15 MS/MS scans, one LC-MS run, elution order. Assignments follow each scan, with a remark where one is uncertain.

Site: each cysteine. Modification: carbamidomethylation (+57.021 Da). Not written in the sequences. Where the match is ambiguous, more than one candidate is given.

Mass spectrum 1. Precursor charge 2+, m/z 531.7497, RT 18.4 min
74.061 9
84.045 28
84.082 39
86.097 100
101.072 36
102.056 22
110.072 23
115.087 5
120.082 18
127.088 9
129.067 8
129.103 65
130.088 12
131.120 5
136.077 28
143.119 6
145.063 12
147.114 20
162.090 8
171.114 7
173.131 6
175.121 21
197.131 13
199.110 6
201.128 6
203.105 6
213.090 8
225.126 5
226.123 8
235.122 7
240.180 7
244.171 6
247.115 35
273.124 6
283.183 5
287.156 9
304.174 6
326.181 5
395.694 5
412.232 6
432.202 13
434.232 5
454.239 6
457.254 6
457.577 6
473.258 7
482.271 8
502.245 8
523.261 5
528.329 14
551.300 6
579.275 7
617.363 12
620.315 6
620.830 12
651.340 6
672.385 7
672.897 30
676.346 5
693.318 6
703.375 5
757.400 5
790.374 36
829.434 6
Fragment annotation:
175.121	y1
432.202	y3
579.275	y4
693.318	y5
790.374	y6
395.694	y6(2+)
145.063	b2
273.124	b3
84.045	Imm-Q-NH3
101.072	Imm-Q
120.082	Imm-F
Best match: SGQPNFPCR
Probability: 0.90
Monoisotopic mass: 1061.4713 Da
Matched intensity: 22%
Stretches of unproven order: S1-G2, P7-C8

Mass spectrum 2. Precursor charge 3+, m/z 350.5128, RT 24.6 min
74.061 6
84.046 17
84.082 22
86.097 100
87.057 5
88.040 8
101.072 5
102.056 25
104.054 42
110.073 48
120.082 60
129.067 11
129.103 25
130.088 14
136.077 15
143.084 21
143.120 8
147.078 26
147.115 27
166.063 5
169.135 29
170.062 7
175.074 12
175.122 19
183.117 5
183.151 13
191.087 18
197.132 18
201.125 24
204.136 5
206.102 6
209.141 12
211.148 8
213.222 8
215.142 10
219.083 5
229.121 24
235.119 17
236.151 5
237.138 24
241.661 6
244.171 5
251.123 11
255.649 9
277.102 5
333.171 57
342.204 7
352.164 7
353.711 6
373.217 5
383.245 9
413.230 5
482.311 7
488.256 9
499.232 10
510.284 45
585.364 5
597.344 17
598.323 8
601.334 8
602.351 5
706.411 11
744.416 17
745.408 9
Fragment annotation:
147.115	y1
74.061	y1(2+)
383.245	y3
482.311	y4
241.661	y4(2+)
597.344	y5
744.416	y6
175.074	b2
129.103	y1-H2O
130.088	y1-NH3
147.078	a2
352.164	int DVH
84.082	Imm-K-NH3
88.040	Imm-D
104.054	Imm-M
110.073	Imm-H
120.082	Imm-F
Best match: SSMFDVHVK
Probability: 0.90
Monoisotopic mass: 1048.5012 Da
Matched intensity: 34%
Stretches of unproven order: H7-V8

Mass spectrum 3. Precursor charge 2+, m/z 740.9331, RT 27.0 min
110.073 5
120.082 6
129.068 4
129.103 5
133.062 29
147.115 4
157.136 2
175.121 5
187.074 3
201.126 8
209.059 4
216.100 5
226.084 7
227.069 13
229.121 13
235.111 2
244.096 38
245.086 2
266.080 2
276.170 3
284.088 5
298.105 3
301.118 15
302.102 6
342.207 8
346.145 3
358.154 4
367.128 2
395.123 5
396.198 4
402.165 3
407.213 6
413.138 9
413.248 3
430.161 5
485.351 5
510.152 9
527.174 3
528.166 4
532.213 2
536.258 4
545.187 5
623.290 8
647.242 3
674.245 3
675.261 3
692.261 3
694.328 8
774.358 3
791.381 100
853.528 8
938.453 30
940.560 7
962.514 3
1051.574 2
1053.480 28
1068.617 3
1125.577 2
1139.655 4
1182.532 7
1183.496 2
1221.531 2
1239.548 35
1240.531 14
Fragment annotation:
175.121	y1
1068.617	y10
1139.655	y11
229.121	b2
342.207	b3
413.248	b4
201.126	a2
Best match: IDLALTISPPTSPR
Probability: 0.35
Other candidates: anything else (0.65)

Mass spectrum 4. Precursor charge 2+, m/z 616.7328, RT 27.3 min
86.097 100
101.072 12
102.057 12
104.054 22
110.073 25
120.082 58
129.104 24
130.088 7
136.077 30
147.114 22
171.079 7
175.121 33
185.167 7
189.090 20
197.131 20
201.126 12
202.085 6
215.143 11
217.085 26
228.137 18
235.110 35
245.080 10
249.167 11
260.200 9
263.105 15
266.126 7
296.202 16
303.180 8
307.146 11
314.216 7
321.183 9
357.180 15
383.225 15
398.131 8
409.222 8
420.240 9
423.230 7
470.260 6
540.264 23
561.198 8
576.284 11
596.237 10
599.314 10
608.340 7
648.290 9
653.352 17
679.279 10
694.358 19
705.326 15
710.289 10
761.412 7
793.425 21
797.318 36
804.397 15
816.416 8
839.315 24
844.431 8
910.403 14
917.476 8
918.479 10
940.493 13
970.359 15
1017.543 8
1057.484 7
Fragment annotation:
175.121	y1
679.279	y5
839.315	y6
970.359	y7
263.105	b2
235.110	a2
102.057	Imm-E
104.054	Imm-M
120.082	Imm-F
Best match: DFMCDEMER
Probability: 0.70
Other candidates: anything else (0.30)

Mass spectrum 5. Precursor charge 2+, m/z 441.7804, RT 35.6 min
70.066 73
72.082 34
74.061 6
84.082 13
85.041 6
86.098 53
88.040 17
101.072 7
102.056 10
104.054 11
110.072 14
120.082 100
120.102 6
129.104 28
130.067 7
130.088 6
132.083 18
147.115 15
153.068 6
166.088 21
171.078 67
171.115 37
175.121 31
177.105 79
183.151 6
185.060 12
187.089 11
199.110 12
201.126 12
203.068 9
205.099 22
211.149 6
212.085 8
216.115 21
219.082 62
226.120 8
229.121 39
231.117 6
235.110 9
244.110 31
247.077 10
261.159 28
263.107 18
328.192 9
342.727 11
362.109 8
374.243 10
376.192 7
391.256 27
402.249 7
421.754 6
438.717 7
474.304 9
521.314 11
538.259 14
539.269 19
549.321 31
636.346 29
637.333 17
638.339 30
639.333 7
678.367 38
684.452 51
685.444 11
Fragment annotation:
175.121	y1
474.304	y4
684.452	y6
342.727	y6(2+)
391.256	y7(2+)
199.110	b2
74.061	a1
171.115	a2
70.066	Imm-P
72.082	Imm-V
86.098	Imm-L/I
Best match: TPPLLSVR
Probability: 0.35
Other candidates: anything else (0.65)

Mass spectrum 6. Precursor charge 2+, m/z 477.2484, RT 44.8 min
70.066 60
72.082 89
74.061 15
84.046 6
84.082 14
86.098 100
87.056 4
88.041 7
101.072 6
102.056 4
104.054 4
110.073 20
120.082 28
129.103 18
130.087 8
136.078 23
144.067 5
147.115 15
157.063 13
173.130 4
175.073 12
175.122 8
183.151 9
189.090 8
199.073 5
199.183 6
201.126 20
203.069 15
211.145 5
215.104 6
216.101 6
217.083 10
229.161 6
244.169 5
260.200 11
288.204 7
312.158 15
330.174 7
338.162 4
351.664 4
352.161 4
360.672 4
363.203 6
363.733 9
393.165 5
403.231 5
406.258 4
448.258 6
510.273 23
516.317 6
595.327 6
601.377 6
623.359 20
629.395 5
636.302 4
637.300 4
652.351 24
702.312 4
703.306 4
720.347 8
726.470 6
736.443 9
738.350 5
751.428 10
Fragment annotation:
147.115	y1
260.200	y2
448.258	y4
595.327	y5
652.351	y6
751.428	y7
203.069	b2
129.103	y1-H2O
130.087	y1-NH3
175.073	a2
215.104	int DV
393.165	int GFGM
72.082	Imm-V
84.082	Imm-K-NH3
86.098	Imm-L/I
88.041	Imm-D
104.054	Imm-M
120.082	Imm-F
Best match: SDVGFGMLK
Probability: 0.90
Monoisotopic mass: 952.4688 Da
Matched intensity: 47%
Stretches of unproven order: S1-D2, G6-M7

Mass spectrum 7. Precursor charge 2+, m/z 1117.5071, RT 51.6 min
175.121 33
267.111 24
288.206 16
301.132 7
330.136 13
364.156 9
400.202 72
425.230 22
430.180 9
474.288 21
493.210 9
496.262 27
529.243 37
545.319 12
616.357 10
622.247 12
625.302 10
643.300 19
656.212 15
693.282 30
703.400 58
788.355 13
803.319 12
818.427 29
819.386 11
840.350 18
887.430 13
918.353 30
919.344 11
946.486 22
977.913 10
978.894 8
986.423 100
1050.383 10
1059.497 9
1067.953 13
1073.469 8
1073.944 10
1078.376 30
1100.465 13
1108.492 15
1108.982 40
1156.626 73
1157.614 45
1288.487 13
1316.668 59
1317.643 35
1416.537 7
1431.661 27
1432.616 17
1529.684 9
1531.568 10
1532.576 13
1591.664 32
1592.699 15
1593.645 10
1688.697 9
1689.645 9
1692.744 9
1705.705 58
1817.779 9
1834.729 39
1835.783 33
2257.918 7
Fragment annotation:
175.121	y1
288.206	y2
474.288	y3
545.319	y4
616.357	y5
703.400	y6
818.427	y7
946.486	y8
1156.626	y10
1316.668	y11
1431.661	y12
986.423	y16(2+)
1067.953	y17(2+)
400.202	b3
529.243	b4
803.319	b6
918.353	b7
1078.376	b8
1288.487	b10
1531.568	b12
1689.645	b14
1688.697	y14-NH3
1817.779	y15-NH3
977.913	y16-NH3(2+)
1050.383	a8
1108.492	prec-H2O(2+)
1108.982	prec-NH3(2+)
267.111	int HE
301.132	int YH
1532.576	b12 M+1
Best match: VYHENCDCPLQDSAAWLR
Probability: 0.99
Monoisotopic mass: 2232.9681 Da
Matched intensity: 58%
Stretches of unproven order: N5-C6, P9-L10

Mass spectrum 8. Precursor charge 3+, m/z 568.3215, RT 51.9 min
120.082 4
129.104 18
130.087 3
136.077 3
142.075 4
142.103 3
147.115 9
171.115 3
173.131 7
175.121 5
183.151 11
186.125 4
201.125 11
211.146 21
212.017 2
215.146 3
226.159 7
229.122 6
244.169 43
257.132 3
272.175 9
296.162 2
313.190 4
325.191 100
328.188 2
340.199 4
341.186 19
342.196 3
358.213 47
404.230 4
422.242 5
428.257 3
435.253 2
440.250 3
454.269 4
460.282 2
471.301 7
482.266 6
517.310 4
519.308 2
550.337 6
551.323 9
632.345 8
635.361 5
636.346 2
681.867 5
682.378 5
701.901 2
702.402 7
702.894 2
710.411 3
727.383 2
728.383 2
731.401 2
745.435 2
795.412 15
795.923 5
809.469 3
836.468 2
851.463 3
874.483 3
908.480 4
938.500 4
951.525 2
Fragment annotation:
175.121	y1
681.867	y11(2+)
731.401	y12(2+)
171.115	b2
120.082	Imm-F
Best match: LGAVNTIVFVDENRR
Probability: 0.65
Other candidates: anything else (0.35)

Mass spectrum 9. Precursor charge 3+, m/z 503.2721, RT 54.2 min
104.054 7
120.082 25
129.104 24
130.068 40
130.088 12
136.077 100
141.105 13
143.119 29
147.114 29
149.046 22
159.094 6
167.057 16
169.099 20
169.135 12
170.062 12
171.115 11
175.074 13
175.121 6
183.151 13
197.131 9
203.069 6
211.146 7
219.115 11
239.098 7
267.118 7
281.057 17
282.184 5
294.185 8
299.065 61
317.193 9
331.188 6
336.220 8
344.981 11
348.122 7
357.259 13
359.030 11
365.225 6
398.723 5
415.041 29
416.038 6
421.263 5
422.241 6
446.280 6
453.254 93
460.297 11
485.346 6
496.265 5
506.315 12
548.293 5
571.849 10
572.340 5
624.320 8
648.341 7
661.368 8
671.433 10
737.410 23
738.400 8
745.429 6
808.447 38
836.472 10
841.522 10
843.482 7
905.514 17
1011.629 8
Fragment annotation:
147.114	y1
357.259	y3
485.346	y4
841.522	y7
421.263	y7(2+)
1011.629	y9
506.315	y9(2+)
571.849	y10(2+)
203.069	b2
129.104	y1-H2O
130.088	y1-NH3
348.122	b3-H2O
175.074	a2
104.054	Imm-M
136.077	Imm-Y
Best match: DSYMGLDQIKPLK
Probability: 0.80
Other candidates: anything else (0.20)

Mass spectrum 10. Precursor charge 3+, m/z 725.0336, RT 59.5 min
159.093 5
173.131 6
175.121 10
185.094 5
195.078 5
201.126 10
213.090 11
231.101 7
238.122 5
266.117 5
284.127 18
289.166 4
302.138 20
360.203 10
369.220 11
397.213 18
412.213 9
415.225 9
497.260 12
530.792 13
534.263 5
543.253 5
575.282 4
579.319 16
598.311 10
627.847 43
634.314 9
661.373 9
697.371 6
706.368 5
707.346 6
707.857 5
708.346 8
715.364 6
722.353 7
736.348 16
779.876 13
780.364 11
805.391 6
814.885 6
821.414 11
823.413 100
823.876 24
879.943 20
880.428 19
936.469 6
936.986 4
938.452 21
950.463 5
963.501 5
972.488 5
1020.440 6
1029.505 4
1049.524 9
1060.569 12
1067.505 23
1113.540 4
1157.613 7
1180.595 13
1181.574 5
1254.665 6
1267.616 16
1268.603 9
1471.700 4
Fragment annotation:
175.121	y1
289.166	y2
360.203	y3
497.260	y4
598.311	y5
823.413	y7
412.213	y7(2+)
938.452	y8
1067.505	y9
534.263	y9(2+)
1180.595	y10
1267.616	y11
634.314	y11(2+)
707.857	y12(2+)
1471.700	y13
736.348	y13(2+)
779.876	y14(2+)
879.943	y16(2+)
936.469	y17(2+)
231.101	b2
302.138	b3
415.225	b4
708.346	y6-H2O
805.391	y7-H2O
814.885	y15-NH3(2+)
213.090	b2-H2O
284.127	b3-H2O
397.213	b4-H2O
173.131	int LS-CO
201.126	int LS
Best match: ETALLSSGFSLEDPQTHANR
Probability: 0.99
Monoisotopic mass: 2172.0447 Da
Matched intensity: 58%
Stretches of unproven order: E1-T2, L5-S6, P14-Q15

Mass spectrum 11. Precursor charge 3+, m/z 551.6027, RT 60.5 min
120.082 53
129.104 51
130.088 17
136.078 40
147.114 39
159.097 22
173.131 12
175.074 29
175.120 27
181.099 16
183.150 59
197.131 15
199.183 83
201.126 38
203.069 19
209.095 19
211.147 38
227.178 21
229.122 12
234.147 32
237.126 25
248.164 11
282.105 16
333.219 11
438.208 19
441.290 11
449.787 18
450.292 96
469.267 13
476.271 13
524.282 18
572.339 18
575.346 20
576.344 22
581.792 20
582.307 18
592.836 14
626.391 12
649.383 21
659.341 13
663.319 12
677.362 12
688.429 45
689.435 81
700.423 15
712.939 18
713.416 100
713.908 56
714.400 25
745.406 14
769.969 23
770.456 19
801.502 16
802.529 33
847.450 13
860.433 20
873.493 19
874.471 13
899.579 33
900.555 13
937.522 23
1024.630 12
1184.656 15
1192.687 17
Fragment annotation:
175.120	y1
572.339	y4
847.450	y6
524.282	y8(2+)
581.792	y9(2+)
663.319	y10(2+)
209.095	b2-H2O
120.082	Imm-F
136.078	Imm-Y
Best match: EPTYDAEFQHFLR
Probability: 0.75
Other candidates: anything else (0.25)

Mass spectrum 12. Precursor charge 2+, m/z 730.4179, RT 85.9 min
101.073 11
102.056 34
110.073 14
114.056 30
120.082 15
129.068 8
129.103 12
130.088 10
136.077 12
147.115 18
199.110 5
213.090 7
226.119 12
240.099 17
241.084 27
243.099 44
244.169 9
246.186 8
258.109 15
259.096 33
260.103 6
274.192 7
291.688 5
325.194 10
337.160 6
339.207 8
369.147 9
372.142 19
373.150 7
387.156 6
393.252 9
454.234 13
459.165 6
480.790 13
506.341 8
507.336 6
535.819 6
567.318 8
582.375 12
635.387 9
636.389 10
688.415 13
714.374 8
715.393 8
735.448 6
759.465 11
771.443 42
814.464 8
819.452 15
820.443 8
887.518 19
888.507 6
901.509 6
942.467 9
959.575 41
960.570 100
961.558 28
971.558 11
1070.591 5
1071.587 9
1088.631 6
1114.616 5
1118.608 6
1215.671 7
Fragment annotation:
688.415	y6
759.465	y7
887.518	y8
1114.616	y10
1215.671	y11
120.082	Imm-F
Best match: FPTNIQAPAVVFR
Probability: 0.65
Other candidates: anything else (0.35)

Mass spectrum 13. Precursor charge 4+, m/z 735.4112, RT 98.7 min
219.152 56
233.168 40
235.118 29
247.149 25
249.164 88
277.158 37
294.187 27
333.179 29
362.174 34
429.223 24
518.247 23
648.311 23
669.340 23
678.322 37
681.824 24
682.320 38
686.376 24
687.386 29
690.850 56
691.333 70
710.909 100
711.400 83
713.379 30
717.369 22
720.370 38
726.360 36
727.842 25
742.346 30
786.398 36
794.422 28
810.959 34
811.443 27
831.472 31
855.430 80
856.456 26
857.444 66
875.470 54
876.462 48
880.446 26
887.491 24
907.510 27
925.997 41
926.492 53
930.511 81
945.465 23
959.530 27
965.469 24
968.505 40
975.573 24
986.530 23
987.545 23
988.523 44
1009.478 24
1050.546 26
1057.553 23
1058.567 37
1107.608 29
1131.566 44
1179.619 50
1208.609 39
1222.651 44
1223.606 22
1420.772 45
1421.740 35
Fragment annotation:
1420.772	y13
810.959	y15(2+)
875.470	y16(2+)
925.997	y17(2+)
988.523	b9
717.369	b20(3+)
1058.567	y20-H2O(2+)
786.398	b7-H2O
857.444	b8-H2O
429.223	b8-H2O(2+)
926.492	y17(2+) M+1
Best match: SHFFLATALVTESIPAEHVVTDSPIKK via the M+1 peak
Probability: 0.60
Other candidates: anything else (0.40)

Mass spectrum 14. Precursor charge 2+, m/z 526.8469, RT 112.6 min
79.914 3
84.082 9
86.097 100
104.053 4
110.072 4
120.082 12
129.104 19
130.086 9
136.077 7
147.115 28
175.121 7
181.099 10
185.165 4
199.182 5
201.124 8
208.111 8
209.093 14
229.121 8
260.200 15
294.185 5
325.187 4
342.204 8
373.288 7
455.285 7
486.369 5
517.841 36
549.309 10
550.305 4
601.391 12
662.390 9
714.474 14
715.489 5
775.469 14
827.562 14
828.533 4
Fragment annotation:
147.115	y1
260.200	y2
373.288	y3
486.369	y4
601.391	y5
714.474	y6
827.562	y7
129.104	y1-H2O
130.086	y1-NH3
208.111	b2-H2O
209.093	b2-NH3
549.309	b5-H2O
662.390	b6-H2O
775.469	b7-H2O
517.841	prec-H2O(2+)
201.124	int LD-CO
229.121	int LD
342.204	int ILD
84.082	Imm-K-NH3
86.097	Imm-L/I
Best match: QPILDILLK
Probability: 0.99
Monoisotopic mass: 1051.6641 Da
Matched intensity: 80%
Stretches of unproven order: Q1-P2

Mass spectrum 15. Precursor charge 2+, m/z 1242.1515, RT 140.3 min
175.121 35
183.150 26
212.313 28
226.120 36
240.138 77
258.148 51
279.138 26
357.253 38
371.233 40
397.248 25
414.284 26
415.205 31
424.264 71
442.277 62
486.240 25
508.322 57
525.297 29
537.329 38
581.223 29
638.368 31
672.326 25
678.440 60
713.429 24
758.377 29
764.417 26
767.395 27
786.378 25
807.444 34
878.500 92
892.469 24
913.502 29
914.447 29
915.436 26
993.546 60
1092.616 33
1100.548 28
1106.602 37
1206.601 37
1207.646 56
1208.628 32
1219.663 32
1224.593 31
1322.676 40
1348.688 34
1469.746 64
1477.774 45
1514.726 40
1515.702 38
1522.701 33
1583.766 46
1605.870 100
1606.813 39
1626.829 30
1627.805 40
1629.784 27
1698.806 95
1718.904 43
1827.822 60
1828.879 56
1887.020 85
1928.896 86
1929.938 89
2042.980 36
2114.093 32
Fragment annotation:
508.322	y4
878.500	y8
1092.616	y10
1207.646	y11
1322.676	y12
1469.746	y13
1583.766	y14
1698.806	y15
914.447	y16(2+)
1928.896	y17
258.148	b3
371.233	b4
240.138	b3-H2O
537.329	b6-H2O
Best match: GTVLALTEN[Deamidated]NFDDTIAEGITFIK
Probability: 0.65
Other candidates: GTVLALTENN[Deamidated]FDDTIAEGITFIK (0.30)
Too few site-determining ions to place the modification firmly.

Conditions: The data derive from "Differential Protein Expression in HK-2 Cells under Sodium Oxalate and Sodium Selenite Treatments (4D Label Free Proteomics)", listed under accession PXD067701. This sample is of Homo sapiens origin. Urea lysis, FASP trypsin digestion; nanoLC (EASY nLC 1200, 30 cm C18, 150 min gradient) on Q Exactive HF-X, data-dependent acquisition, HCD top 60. Experimental condition: strain: HK-2; material: cells. Protease used: trypsin. Fragmentation type: HCD.